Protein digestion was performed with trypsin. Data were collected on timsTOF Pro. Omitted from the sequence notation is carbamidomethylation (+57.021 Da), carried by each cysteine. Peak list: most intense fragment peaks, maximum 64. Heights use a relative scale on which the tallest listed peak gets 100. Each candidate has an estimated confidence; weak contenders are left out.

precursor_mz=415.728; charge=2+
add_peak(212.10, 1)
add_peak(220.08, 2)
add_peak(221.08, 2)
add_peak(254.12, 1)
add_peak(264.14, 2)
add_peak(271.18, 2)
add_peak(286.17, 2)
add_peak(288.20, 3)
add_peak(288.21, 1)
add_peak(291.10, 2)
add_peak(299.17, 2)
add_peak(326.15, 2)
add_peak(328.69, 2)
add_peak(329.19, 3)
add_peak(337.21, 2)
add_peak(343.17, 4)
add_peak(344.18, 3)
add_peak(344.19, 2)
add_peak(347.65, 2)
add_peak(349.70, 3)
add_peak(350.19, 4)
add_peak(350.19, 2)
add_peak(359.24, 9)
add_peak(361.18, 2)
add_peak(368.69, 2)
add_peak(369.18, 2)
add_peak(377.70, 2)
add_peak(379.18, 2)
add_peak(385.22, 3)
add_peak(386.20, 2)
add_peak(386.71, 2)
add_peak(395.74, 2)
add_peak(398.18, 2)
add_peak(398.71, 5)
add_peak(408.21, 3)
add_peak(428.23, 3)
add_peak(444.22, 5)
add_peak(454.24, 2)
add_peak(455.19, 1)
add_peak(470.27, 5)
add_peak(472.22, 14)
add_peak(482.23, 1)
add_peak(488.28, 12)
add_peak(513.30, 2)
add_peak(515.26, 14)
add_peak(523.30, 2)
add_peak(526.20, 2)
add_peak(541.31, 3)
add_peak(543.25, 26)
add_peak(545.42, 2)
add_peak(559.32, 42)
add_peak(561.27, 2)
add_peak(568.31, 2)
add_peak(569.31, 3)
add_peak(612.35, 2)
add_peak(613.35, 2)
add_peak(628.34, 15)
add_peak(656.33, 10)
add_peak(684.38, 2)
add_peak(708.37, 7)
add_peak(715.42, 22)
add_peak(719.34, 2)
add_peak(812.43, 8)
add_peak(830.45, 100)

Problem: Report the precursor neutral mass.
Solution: The m/z less the proton mass (1.00728), all multiplied by 2, is 829.441 Da.

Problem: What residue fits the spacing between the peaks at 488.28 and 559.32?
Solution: A difference of 71.04 is observed; it matches alanine (A), residue mass 71.04.

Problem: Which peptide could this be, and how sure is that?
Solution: DRAEALR
P(correct): 99%

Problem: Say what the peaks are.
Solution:
ion	m/z
b2-H2O+	254.12
y2-NH3+	271.18
y2+	288.21
b3-NH3+	326.15
b3+	343.17
y6-NH3++	349.70
y3+	359.24
internal RAEA	428.23
a4+	444.22
b4-NH3+	455.19
y4-H2O+	470.27
b4+	472.22
y4+	488.28
a5+	515.26
y5-H2O+	541.31
b5+	543.25
y5+	559.32
a6+	628.34
b6+	656.33
y6+	715.42
parent+	830.45